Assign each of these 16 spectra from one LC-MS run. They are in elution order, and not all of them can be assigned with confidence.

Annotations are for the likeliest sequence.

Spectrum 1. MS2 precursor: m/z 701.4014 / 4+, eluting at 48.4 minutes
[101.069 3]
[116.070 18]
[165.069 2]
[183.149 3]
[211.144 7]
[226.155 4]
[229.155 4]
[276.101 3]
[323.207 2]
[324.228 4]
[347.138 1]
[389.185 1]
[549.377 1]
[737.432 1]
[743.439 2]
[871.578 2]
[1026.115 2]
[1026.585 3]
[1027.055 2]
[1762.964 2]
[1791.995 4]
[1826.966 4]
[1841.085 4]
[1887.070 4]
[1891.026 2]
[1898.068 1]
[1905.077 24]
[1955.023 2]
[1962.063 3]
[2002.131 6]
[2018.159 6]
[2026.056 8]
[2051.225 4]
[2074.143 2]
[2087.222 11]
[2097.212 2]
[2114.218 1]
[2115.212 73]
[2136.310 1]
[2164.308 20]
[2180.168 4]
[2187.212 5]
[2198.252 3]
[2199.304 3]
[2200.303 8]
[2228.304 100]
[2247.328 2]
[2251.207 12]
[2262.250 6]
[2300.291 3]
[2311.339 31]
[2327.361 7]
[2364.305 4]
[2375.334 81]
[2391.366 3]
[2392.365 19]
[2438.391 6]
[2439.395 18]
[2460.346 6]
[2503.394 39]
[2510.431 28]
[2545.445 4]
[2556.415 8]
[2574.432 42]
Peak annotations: no ion series assigned
Best hit: unidentified
Measured neutral mass: 2801.576 Da

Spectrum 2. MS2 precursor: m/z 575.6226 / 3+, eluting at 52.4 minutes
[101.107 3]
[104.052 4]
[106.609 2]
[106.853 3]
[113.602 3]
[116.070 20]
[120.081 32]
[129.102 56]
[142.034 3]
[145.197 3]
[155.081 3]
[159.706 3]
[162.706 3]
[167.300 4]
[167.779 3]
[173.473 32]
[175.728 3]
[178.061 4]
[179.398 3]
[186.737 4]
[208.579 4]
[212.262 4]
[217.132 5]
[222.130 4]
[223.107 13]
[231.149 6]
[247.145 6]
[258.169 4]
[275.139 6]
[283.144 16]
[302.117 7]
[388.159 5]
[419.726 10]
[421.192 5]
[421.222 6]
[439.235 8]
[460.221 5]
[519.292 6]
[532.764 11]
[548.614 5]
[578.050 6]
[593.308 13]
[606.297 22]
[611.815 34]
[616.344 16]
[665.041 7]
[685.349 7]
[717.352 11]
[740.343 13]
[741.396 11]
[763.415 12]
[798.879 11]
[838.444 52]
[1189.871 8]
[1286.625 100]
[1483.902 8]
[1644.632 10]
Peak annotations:
y2 +FG: 223.107
y6: 741.396
y7 +P: 838.444
y7++: 419.726
y11: 1286.625
y12++ +F: 717.352
y13++ +Y: 798.879
b3 +KYF: 439.235
b5 +PG: 593.308
b6 +M(ox): 740.343
y12-CH4SO++: 685.349
b2-NH3: 275.139
b3-H2O: 421.222
a1: 101.107
PG internal: 155.081
PGM(ox) internal: 302.117
FKDK internal: 519.292
PFKDK internal: 616.344
PFKDKF internal: 763.415
imm M: 104.052
imm F: 120.081
Best hit: KYFPGM(ox)FPFKDKFG
ID confidence: 99%
Precursor mass error: +1.6 ppm; Explained intensity: 52%; Bonds covered: 8 of 13; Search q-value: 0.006; Measured neutral mass: 1723.846 Da

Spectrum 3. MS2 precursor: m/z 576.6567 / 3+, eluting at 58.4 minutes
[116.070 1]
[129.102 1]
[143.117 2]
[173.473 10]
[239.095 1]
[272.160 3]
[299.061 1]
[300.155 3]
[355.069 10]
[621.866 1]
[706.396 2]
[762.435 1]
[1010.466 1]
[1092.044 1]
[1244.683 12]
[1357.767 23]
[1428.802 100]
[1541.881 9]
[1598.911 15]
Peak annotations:
y10: 1244.683
y11 +L: 1357.767
y12 +A: 1428.802
y13 +I: 1541.881
y14 +G: 1598.911
b3 +(ac)-SGI: 300.155
b14++: 762.435
y12-NH3++: 706.396
a3: 272.160
Best hit: (ac)-SGIALSRLAQERKAW
ID confidence: 90%
Precursor mass error: +0.2 ppm; Explained intensity: 85%; Bonds covered: 6 of 14; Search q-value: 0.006; Measured neutral mass: 1726.948 Da

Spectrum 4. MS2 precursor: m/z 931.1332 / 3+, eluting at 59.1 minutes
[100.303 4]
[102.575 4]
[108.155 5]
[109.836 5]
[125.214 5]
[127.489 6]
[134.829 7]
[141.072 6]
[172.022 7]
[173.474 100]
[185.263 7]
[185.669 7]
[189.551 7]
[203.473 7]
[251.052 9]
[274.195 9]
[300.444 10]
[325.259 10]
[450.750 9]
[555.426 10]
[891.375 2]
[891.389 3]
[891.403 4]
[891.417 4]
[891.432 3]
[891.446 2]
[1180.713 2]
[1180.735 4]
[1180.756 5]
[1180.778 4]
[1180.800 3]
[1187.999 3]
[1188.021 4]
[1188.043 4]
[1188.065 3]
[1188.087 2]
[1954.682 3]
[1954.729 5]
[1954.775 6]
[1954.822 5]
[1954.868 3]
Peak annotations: no ion series assigned
Best hit: no peptide assigned
Measured neutral mass: 2790.378 Da

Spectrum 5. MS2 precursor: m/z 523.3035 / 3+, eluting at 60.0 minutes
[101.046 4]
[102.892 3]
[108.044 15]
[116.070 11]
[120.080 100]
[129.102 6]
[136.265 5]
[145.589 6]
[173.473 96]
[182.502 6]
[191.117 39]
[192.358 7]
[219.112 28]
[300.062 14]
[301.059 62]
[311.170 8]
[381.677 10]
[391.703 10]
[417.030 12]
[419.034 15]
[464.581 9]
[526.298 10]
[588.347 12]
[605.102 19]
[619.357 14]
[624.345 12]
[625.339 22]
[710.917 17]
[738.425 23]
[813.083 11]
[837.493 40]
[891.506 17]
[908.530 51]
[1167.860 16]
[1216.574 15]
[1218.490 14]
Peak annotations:
y5: 625.339
y6 +L: 738.425
y7 +V: 837.493
y8 +A: 908.530
y13++: 710.917
b2 +FA: 219.112
y8-NH3: 891.506
a2: 191.117
imm F: 120.080
Best hit: FALTNIAVLKHNLN
ID confidence: 90%
Precursor mass error: +0.3 ppm; Explained intensity: 45%; Bonds covered: 6 of 13; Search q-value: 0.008; Measured neutral mass: 1566.889 Da

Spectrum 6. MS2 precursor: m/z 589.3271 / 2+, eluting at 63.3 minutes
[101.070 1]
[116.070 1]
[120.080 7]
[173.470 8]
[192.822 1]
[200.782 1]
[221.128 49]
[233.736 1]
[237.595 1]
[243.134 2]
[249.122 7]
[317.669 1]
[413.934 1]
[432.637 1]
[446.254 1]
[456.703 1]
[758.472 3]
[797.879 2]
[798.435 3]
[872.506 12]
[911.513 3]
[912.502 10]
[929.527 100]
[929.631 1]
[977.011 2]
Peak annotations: no ion series assigned
Best hit: unknown
Measured neutral mass: 1176.640 Da

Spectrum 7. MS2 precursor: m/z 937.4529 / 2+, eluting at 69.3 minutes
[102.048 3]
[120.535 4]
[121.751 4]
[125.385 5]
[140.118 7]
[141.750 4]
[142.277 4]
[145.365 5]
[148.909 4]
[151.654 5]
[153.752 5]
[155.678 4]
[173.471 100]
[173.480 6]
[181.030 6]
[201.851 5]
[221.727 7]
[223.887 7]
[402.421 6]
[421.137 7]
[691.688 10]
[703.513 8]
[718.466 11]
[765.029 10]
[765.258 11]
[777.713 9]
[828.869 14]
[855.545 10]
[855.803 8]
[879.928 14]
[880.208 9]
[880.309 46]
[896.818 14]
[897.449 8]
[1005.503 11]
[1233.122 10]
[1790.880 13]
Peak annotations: no ion series assigned
Best hit: no reliable match
Measured neutral mass: 1872.891 Da

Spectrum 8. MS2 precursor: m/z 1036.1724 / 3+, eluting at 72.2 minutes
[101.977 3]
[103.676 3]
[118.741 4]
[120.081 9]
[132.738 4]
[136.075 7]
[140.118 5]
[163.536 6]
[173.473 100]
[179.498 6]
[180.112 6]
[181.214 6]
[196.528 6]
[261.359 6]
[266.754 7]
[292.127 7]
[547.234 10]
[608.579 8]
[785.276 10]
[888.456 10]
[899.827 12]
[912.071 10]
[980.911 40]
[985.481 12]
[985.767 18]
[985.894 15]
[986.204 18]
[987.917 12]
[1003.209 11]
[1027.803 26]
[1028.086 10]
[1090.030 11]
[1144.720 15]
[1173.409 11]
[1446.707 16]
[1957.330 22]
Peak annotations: no ion series assigned
Best hit: no reliable match
Measured neutral mass: 3105.495 Da

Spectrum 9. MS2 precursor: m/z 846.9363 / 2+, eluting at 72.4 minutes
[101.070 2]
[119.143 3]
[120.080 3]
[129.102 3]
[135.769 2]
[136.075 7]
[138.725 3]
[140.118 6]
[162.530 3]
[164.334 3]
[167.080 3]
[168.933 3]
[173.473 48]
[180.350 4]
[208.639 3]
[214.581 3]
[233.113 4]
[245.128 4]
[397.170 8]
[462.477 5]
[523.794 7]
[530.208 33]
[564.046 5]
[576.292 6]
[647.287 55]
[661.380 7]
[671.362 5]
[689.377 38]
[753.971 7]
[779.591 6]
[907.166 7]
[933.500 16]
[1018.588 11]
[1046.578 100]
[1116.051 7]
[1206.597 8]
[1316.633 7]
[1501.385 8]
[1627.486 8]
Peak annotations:
y2 +DV: 233.113
y6: 647.287
b4: 576.292
b5 +L: 689.377
b7 +PF: 933.500
b8 +L: 1046.578
b8++: 523.794
b5-H2O: 671.362
a5: 661.380
a8: 1018.588
PF internal: 245.128
PSTED internal: 530.208
imm F: 120.080
imm Y: 136.075
Best hit: KFHYLPFLPSTEDV
ID confidence: 90%
Precursor mass error: +1.3 ppm; Explained intensity: 64%; Bonds covered: 5 of 13; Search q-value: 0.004; Measured neutral mass: 1691.858 Da

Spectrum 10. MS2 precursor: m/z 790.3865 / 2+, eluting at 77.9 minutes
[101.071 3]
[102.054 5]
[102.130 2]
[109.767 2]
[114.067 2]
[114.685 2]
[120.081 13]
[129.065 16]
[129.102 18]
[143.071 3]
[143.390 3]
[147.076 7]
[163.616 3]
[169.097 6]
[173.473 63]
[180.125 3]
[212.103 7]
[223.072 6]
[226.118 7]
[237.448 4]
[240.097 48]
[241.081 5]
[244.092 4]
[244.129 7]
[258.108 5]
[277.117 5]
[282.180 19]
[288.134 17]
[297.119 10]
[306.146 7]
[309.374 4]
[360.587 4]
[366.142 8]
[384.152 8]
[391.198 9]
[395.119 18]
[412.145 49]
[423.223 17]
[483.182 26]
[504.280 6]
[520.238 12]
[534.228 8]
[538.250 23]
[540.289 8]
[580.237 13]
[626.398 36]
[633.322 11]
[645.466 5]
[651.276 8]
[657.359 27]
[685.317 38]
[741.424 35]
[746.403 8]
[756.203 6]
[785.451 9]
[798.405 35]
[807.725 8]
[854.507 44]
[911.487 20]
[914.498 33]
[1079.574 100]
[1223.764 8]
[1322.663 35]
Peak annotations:
y3 +KEF: 423.223
y4 +D: 538.250
y5 +F: 685.317
y6 +L: 798.405
y7 +I: 911.487
y9 +PA: 1079.574
y9++: 540.289
y11++ +DA: 633.322
y12 +G: 1322.663
b2 +EQ: 258.108
y2-H2O: 277.117
y4-H2O: 520.238
b2-H2O: 240.097
b2-NH3: 241.081
b3-H2O: 297.119
b4-H2O: 412.145
b5-H2O: 483.182
b6-H2O: 580.237
b7-H2O: 651.276
a1: 102.054
AP internal: 169.097
GDA internal: 244.092
DK internal: 244.129
PAI internal: 282.180
FDK internal: 391.198
LFDK internal: 504.280
PAILFD internal: 657.359
imm Q: 101.071
imm F: 120.081
Best hit: EQGDAPAILFDKEF
ID confidence: 99%
Precursor mass error: +1.2 ppm; Explained intensity: 58%; Bonds covered: 8 of 13; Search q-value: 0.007; Measured neutral mass: 1578.758 Da

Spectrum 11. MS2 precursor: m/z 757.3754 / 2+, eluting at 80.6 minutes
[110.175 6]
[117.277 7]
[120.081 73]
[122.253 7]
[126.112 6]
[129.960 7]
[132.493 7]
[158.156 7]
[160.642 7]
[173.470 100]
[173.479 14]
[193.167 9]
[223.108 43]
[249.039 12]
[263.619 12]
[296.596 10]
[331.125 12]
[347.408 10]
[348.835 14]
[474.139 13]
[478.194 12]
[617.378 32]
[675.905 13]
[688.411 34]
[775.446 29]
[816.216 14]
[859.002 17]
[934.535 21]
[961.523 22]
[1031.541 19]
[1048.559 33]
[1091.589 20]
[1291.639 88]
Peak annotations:
y2 +FG: 223.108
b5: 617.378
b6 +A: 688.411
b7 +S: 775.446
b8 +W: 961.523
b9 +S: 1048.559
b12 +AGD: 1291.639
b9-NH3: 1031.541
SAGD internal: 331.125
imm F: 120.081
Best hit: RSIIFASWSAGDFG
ID confidence: 90%
Precursor mass error: +0.1 ppm; Explained intensity: 53%; Bonds covered: 6 of 13; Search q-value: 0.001; Measured neutral mass: 1512.736 Da

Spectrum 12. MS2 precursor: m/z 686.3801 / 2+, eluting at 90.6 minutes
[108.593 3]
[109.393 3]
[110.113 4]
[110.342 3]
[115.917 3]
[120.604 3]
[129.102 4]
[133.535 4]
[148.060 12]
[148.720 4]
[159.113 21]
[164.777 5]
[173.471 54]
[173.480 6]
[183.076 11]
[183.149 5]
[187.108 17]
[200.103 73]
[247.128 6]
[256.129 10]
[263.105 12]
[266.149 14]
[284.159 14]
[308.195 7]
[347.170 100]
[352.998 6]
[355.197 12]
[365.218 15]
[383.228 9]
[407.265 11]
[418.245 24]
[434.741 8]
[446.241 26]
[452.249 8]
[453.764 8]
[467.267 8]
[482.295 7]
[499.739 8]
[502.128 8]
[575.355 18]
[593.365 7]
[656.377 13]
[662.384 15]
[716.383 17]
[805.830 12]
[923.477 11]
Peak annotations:
y1 +E: 148.060
y2 +V: 247.128
y7: 716.383
b2 +AQ: 200.103
b3 +F: 347.170
b4 +V: 446.241
b6 +PL: 656.377
b2-NH3: 183.076
a4: 418.245
PVS-H2O internal: 266.149
PVS internal: 284.159
PLP internal: 308.195
PVSV internal: 383.228
VPLP internal: 407.265
PLPVSV internal: 593.365
Best hit: AQFVPLPVSVSVE
ID confidence: 95%
Precursor mass error: +0.8 ppm; Explained intensity: 53%; Bonds covered: 6 of 12; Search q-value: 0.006; Measured neutral mass: 1370.746 Da

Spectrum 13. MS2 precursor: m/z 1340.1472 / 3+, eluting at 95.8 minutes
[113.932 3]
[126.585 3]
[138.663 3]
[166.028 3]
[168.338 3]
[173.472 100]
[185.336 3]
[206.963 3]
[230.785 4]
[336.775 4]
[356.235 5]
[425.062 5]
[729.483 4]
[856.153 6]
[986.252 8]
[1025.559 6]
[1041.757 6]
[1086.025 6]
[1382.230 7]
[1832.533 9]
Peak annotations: no ion series assigned
Best hit: no peptide assigned
Measured neutral mass: 4017.420 Da

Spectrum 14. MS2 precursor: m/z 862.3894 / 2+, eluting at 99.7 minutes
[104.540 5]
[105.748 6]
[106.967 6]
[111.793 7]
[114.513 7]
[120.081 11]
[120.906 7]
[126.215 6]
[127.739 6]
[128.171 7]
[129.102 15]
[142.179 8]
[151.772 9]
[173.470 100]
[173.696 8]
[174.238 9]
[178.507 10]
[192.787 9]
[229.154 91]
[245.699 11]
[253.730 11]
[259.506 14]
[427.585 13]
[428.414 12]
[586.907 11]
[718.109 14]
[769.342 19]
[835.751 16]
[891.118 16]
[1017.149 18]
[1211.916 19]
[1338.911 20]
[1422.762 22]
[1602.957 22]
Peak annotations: no ion series assigned
Best hit: none found
Measured neutral mass: 1722.764 Da

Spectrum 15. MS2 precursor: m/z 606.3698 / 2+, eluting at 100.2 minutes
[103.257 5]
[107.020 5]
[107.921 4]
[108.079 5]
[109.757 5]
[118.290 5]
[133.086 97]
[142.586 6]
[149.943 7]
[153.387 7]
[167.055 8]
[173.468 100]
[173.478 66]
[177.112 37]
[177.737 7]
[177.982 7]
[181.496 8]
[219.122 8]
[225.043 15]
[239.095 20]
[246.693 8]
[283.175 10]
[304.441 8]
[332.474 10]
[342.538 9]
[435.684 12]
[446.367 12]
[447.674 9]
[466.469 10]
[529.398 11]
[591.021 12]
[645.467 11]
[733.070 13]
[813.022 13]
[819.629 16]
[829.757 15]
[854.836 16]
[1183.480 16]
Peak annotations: no ion series assigned
Best hit: no reliable match
Measured neutral mass: 1210.725 Da

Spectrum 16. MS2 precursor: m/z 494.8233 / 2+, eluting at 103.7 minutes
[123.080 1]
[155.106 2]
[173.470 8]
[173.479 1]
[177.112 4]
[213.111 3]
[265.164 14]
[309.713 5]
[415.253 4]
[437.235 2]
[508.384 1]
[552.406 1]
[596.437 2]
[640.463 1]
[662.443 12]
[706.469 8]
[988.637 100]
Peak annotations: no ion series assigned
Best hit: unidentified
Measured neutral mass: 987.632 Da

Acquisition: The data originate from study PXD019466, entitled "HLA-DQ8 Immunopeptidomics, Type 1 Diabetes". In terms of species, the sample is from Homo sapiens. Peptides presented by HLA-DQ8 were immunopurified from one EBV-transformed B lymphoblastoid cell line to identify linear, spliced and modified peptides. The design is a single sample split into HPLC fractions, with no comparison between conditions. Sample details: material: B lymphoblastoid cells (EBV-transformed), HLA-DQ8 immunopurified peptides; extract: anti-HLA-DQ immunoaffinity, acid elution. Measurement was carried out with no protease digestion. Data acquired on Orbitrap Fusion.